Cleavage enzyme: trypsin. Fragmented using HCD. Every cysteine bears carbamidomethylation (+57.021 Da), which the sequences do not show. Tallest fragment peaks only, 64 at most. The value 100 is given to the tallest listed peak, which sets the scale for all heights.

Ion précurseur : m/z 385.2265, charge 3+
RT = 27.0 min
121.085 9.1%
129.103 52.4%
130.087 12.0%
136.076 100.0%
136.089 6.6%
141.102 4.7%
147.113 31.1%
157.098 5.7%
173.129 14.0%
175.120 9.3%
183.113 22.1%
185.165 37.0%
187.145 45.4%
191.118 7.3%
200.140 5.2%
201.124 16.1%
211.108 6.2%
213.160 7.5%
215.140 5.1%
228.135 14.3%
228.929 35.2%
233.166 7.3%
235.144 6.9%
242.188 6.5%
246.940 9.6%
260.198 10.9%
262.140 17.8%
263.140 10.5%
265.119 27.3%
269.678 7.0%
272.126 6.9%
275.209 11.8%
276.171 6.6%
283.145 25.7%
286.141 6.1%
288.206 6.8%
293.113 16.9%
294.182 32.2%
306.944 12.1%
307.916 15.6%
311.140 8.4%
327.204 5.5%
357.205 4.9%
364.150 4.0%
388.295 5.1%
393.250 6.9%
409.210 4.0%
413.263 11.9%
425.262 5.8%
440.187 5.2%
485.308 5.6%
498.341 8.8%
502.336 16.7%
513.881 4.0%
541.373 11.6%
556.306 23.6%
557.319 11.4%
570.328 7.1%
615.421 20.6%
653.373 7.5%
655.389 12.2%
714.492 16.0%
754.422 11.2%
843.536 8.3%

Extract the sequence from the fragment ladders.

Taking the precursor at m/z 385.2265 with its charge of 3+, we get a neutral mass of 1152.658 Da.

Reading from the C-terminal end, the y series starts at water plus a proton (19.018):
y1 147.113: +128.095 = K
y2 275.209: +128.096 = K
y3 388.295: +113.086 = L/I
y4 502.336: +114.041 = N
y5 615.421: +113.085 = L/I
y6 714.492: +99.071 = V
y7 843.536: +129.044 = E
MH+ minus the last y ion: 310.13 = a gap consistent with F + Y

b series | from N-terminus | start H+ (1.007):
b2 311.140: +310.133 = a gap consistent with F + Y
b3 440.187: +129.047 = E

Combined: [310.133]EVLNLKK. These steps give only the mass of each gap. L stands for leucine or isoleucine, which have the same mass.

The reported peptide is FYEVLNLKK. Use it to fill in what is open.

- FY: calculated 310.132, observed 310.133
Total: 1152.654 Da calculated, 1152.658 Da from the precursor.

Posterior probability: 99%
Interpreted peaks:
136.076: immonium Y
129.103: y1-H2O
147.113: y1
283.145: a2
615.421: y5
502.336: y4
714.492: y6
130.087: y1-NH3
413.263: y7-H2O++
275.209: y2
311.140: b2
843.536: y7
485.308: y4-NH3
327.204: int VLN
440.187: b3
388.295: y3